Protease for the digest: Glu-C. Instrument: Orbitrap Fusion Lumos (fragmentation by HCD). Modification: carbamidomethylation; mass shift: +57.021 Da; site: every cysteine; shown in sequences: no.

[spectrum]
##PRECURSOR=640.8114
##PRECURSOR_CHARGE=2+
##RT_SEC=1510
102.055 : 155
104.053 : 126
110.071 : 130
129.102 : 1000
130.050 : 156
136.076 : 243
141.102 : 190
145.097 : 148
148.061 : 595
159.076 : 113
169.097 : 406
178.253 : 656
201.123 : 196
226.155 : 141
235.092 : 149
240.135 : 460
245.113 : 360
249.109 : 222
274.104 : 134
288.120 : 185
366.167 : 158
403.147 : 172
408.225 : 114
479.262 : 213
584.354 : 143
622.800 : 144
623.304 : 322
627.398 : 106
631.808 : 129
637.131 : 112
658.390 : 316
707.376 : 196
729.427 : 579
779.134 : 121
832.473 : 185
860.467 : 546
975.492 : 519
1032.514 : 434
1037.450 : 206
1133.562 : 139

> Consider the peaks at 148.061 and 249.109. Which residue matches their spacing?
The gap is 101.048, which matches threonine (T), residue mass 101.048.

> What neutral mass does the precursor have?
1279.608 Da, from (m/z − 1.00728) × 2.

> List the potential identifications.
STVRTIAMDGTE (99%)

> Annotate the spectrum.
102.06  immonium E
104.05  immonium M
130.05  y1-H2O
148.06  y1
249.11  y2
274.10  int(DGT)
288.12  y3-H2O
403.15  y4-H2O
631.81  prec-H2O^2
658.39  b6
729.43  b7
832.47  a8
860.47  b8
975.49  b9
1032.51  b10
1133.56  b11